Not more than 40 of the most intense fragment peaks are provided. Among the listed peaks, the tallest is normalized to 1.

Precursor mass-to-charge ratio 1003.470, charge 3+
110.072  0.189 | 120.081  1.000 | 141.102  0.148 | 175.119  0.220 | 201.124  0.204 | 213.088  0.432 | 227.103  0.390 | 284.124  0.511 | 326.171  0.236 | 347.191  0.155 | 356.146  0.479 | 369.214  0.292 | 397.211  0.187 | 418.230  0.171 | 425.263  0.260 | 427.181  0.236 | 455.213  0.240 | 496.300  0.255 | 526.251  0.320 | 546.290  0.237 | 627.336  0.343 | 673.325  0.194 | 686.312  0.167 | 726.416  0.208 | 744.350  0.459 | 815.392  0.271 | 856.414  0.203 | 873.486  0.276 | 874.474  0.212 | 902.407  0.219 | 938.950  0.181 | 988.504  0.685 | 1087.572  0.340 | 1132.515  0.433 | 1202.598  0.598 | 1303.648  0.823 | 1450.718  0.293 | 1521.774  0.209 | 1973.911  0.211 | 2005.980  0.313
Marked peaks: 110.07 H immonium; 120.08 F immonium; 141.10 a2; 175.12 y1; 213.09 int PD; 227.10 int PE; 284.12 b3; 326.17 int PDI; 356.15 int PEE; 369.21 a4; 397.21 b4; 425.26 y3; 427.18 int PEEA; 455.21 int PDIE; 496.30 y4; 526.25 b5; 627.34 y5; 673.33 b6; 726.42 y6; 744.35 b7; 815.39 b8; 873.49 y7; 938.95 y16^2; 988.50 y8; 1087.57 y9; 1132.52 b11; 1202.60 y10; 1303.65 y11; 1450.72 y12; 1973.91 y17-H2O
Interpretation: APDIEFAATTDPEEAFTDVDFVMAHIR (98%)
Molecular formula: C134H198N32O45S | Intensity explained: 84% | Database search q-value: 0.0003 | From protein: Maltose-6'-phosphate glucosidase (glvA, P54716) | Residues: 62-88 | Organism: Bacillus subtilis | Observed mass: 3007.388 Da

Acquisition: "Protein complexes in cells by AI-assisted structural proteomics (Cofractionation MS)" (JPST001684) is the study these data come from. The sample derives from Bacillus subtilis subsp. subtilis str. 168. Sample conditions: strain: 168. Digestion of the proteins employed trypsin. MS used: Q Exactive.